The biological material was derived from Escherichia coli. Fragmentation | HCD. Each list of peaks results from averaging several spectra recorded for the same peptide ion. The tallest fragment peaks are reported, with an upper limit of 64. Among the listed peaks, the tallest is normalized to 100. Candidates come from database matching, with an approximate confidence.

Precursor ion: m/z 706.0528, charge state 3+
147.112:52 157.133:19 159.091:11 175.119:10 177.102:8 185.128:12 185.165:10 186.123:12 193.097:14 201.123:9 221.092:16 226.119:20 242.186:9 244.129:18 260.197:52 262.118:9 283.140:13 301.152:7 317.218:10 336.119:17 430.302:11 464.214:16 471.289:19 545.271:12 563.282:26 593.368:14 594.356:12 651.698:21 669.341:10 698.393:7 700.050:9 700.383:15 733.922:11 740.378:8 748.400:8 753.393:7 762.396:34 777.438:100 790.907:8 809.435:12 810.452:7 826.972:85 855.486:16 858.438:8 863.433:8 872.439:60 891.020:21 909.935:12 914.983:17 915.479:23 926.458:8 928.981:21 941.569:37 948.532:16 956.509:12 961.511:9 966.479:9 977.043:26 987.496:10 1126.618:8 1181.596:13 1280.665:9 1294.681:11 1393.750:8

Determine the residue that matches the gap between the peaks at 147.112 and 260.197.
The step is 113.085; leucine or isoleucine (L/I) has residue mass 113.084 and matches it.

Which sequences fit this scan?
YGDKVSALRGIFSEYGLLK (confidence 0.99)

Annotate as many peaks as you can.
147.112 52 y1
157.133 19 int AL-CO
159.091 11 ?
175.119 10 ?
177.102 8 ?
185.128 12 int AL
185.165 10 ?
186.123 12 ?
193.097 14 a2
201.123 9 ?
221.092 16 b2
226.119 20 ?
242.186 9 y2-H2O
244.129 18 int DK
260.197 52 y2
262.118 9 ?
283.140 13 ?
301.152 7 int GDK
317.218 10 ?
336.119 17 b3
430.302 11 y4
464.214 16 b4
471.289 19 ?
545.271 12 b5-H2O
563.282 26 b5
593.368 14 y5
594.356 12 y16+++
651.698 21 y18+++
669.341 10 ?
698.393 7 ?
700.050 9 p-H2O+++
700.383 15 p-NH3+++
733.922 11 y13++
740.378 8 ?
748.400 8 ?
753.393 7 b14-H2O++
762.396 34 b14++
777.438 100 y14++
790.907 8 ?
809.435 12 y7
810.452 7 y7 iso1
826.972 85 y15++
855.486 16 ?
858.438 8 ?
863.433 8 b16-H2O++
872.439 60 b16++
891.020 21 y16++
909.935 12 ?
914.983 17 ?
915.479 23 ?
926.458 8 ?
928.981 21 b17++
941.569 37 ?
948.532 16 y17++
956.509 12 y8
961.511 9 ?
966.479 9 ?
977.043 26 y18++
987.496 10 ?
1126.618 8 y10
1181.596 13 ?
1280.665 9 ?
1294.681 11 ?
1393.750 8 ?